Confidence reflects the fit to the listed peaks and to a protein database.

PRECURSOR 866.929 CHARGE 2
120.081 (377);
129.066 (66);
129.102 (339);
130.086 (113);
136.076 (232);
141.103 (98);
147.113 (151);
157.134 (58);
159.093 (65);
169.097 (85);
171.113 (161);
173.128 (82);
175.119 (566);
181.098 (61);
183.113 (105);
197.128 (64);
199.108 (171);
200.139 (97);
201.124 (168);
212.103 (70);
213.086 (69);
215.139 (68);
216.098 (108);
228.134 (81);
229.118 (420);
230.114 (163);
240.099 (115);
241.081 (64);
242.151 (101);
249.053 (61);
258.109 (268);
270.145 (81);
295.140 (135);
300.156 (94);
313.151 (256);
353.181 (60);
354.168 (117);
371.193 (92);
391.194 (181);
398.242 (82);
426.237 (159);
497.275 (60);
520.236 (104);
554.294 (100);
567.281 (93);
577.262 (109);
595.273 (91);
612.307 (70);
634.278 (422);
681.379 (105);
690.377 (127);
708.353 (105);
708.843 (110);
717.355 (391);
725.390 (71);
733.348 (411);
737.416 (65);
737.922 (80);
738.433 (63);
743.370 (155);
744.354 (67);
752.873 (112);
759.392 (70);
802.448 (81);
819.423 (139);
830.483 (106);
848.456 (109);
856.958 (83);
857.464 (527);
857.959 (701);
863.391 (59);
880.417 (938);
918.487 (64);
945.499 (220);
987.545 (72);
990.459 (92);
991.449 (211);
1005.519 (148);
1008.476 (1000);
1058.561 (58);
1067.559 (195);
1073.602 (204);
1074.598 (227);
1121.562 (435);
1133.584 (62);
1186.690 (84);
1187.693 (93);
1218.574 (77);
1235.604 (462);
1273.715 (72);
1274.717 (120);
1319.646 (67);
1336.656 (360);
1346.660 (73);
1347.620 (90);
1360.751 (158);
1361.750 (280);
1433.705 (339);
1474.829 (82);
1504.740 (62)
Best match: LDAPTNLQFVNETDR 99%
Formula: C74H117N21O27 | Monoisotopic mass: 1731.8428 Da | Intensity explained: 55% | Bonds covered: 12 of 14 | Measured neutral mass: 1731.843 Da | Order not fixed by the main ion series: L1-D2, T13-D14
Ions assigned: Imm-F at 120.081, AP-CO internal at 141.103, AP internal at 169.097, PT-CO internal at 171.113, y1 at 175.119, PT-H2O internal at 181.098, PT internal at 199.108, NL-CO internal at 200.139, a2 at 201.124, TN internal at 216.098, NL internal at 228.134, b2 at 229.118, LQ internal at 242.151, APT internal at 270.145, PTN-H2O internal at 295.140, b3 at 300.156, PTN internal at 313.151, y3 at 391.194, PTNL internal at 426.237, y4 at 520.236, PTNLQ internal at 554.294, b6-NH3 at 595.273, y5 at 634.278, b7-NH3 at 708.353, y12-NH3++ at 708.843, y12++ at 717.355, b7 at 725.390, y6 at 733.348, y13-NH3++ at 744.354, y13++ at 752.873, y7-NH3 at 863.391, y7 at 880.417, y8-H2O at 990.459, y8-NH3 at 991.449, y8 at 1008.476, y9 at 1121.562, y10-NH3 at 1218.574, y10 at 1235.604, y11 at 1336.656, y12 at 1433.705, y13 at 1504.740
Probable co-eluting peptide: QEISSLKDELQTALR, charge 2, m/z 865.97; its peaks: b2 at 258.109, b3 at 371.193, y8 at 945.499, y9 at 1073.602, y11 at 1273.715, y12 at 1360.751

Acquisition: Single run from the rat cardiomyoblast cell line H9c2, labelled GA. The proteins were cleaved with trypsin. The peptide ions were fragmented by HCD.